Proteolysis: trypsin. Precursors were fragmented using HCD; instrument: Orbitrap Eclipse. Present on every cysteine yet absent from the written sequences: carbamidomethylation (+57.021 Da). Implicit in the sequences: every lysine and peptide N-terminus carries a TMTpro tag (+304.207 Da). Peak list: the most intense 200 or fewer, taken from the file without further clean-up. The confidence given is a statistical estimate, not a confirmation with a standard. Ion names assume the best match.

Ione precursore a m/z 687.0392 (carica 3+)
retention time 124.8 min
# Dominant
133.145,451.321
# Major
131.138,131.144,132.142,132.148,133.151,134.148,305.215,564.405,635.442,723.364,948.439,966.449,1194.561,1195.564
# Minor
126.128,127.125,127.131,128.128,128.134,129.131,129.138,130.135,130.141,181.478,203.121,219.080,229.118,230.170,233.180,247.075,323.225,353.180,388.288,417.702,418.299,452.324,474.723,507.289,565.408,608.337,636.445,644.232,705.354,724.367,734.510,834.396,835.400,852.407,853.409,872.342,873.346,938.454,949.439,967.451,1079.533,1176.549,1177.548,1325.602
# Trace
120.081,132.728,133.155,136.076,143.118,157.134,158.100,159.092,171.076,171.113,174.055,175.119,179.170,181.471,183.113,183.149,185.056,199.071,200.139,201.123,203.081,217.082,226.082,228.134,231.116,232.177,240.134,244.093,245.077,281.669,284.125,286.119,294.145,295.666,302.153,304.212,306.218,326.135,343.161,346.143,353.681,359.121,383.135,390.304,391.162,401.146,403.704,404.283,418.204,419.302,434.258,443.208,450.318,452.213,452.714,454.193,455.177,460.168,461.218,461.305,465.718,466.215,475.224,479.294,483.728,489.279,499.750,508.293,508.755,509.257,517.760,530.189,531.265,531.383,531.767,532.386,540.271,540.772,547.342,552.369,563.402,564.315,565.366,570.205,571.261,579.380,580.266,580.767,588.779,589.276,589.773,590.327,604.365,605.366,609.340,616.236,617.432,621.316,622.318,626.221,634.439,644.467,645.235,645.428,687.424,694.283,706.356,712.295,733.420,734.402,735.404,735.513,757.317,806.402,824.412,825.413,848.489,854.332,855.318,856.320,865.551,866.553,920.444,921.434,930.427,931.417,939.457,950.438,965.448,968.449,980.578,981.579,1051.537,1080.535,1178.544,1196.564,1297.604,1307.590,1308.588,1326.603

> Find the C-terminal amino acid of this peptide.
K, lysine.

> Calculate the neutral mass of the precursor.
2058.096 Da = 3 × (m/z − 1.00728).

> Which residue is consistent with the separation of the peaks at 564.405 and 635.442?
They sit 71.037 apart, and that matches alanine (A) (residue mass 71.037).

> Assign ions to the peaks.
y1 at 451.321, reporter ion at 133.145, y3 at 635.442, y2 at 564.405, b5 at 966.449, b7 at 1194.561, cleaved tag at 305.215, reporter ion at 134.148, b5-H2O at 948.439, reporter ion at 131.144, reporter ion at 132.148, b3 at 723.364, reporter ion at 133.151, reporter ion at 132.142, b7 isotope at 1195.564, reporter ion at 131.138, b4 at 852.407, b5 isotope at 967.451, reporter ion at 128.128, reporter ion at 130.135, b1 at 507.289, reporter ion at 129.138, b4-H2O at 834.396, reporter ion at 126.128, reporter ion at 130.141, b3-H2O at 705.354, b5-H2O isotope at 949.439, reporter ion at 127.125, reporter ion at 129.131, y1 isotope at 452.324, reporter ion at 127.131, y3 isotope at 636.445, y2 isotope at 565.408, y4 at 734.510, reporter ion at 128.134, b4 isotope at 853.409, b7-H2O at 1176.549, b7-H2O isotope at 1177.548, b2 at 608.337, b3 isotope at 724.367, internal DM-CO at 219.080, b8 at 1325.602, b4-H2O isotope at 835.400, internal DM at 247.075, internal MV-CO at 203.121, internal ID at 229.118, a5 at 938.454, b6 at 1079.533, b8 isotope at 1326.603, internal NI at 228.134, internal NID at 343.161, b2-H2O at 590.327, internal NI-CO at 200.139, a4 at 824.412, y4 isotope at 735.513, cleaved tag isotope at 306.218, b3-H2O isotope at 706.356, internal TD at 217.082, internal EN-H2O at 226.082, y6 at 980.578, internal MV at 231.116, internal EN at 244.093, b1 isotope at 508.293, internal DE at 245.077, b6 isotope at 1080.535, y5 at 865.551, a5 isotope at 939.457, b7 2nd isotope at 1196.564, a6 at 1051.537, internal DMV at 346.143, internal VA-CO at 143.118, internal DEN at 359.121, internal VA at 171.113, b2 isotope at 609.340, a1 at 479.294, internal ID-CO at 201.123, a8 at 1297.604, internal TD-H2O at 199.071, imm. W at 159.092, internal MVA at 302.153, b8-H2O at 1307.590, b5-H2O 2nd isotope at 950.438, b8-H2O isotope at 1308.588, b7-H2O 2nd isotope at 1178.544, y3-H2O at 617.432, b5 2nd isotope at 968.449, y5 isotope at 866.553, a4 isotope at 825.413, internal TDEN at 460.168, reporter ion at 133.155, y6 isotope at 981.579

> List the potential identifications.
W[Oxidation]TDENIDMVALK
Match confidence: good

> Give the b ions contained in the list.
b1, b2, b3, b4, b5, b6, b7 and b8.